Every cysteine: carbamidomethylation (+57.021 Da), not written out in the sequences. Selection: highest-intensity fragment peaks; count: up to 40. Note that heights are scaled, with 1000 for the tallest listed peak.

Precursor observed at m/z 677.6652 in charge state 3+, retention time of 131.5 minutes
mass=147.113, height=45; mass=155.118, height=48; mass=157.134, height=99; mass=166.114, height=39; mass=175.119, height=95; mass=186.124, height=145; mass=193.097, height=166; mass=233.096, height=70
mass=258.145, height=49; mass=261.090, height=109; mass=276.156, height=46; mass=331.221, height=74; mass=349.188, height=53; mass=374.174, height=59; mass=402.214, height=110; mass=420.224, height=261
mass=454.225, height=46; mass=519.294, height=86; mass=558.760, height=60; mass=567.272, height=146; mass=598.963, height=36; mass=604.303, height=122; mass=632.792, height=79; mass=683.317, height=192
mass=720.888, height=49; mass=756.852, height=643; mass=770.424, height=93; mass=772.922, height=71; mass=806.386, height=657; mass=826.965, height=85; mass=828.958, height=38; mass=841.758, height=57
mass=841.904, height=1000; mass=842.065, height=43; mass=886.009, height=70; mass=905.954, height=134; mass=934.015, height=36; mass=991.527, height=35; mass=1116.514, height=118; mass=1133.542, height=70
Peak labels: 166.114 is y(2)++ | 175.119 is y(1) | 193.097 is a(2) | 233.096 is TM internal | 331.221 is y(2) | 349.188 is b(3) | 402.214 is b(4)-H2O | 420.224 is b(4) | 454.225 is y(7)++ | 519.294 is b(5) | 558.760 is y(9)-NH3++ | 567.272 is y(9)++ | 604.303 is y(15)+++ | 632.792 is y(10)++ | 683.317 is y(11)++ | 756.852 is y(12)++ | 841.904 is y(14)++ | 905.954 is y(15)++ | 1116.514 is y(9)-NH3 | 1133.542 is y(9)
Peptide: GYKAVFTMPETMSQERR (very likely)
Mods: none
Calculated monoisotopic mass: 2029.9714 Da
Precursor error: +1.2 ppm
Backbone bonds with an ion: 10 of 16
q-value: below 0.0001
Protein: Cysteine synthase (cysK, P63870)
Residues: 89-105
Protein's organism: Staphylococcus aureus
Neutral mass: 2029.974 Da
Residues whose order the peaks leave open: G1-Y2, P9-E10, T11-E15

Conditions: The sample was sourced from Staphylococcus aureus. The sample: material: cytoplasmic proteins; method: label-free nanoLC-MS/MS. Enzymatic digestion was performed using trypsin.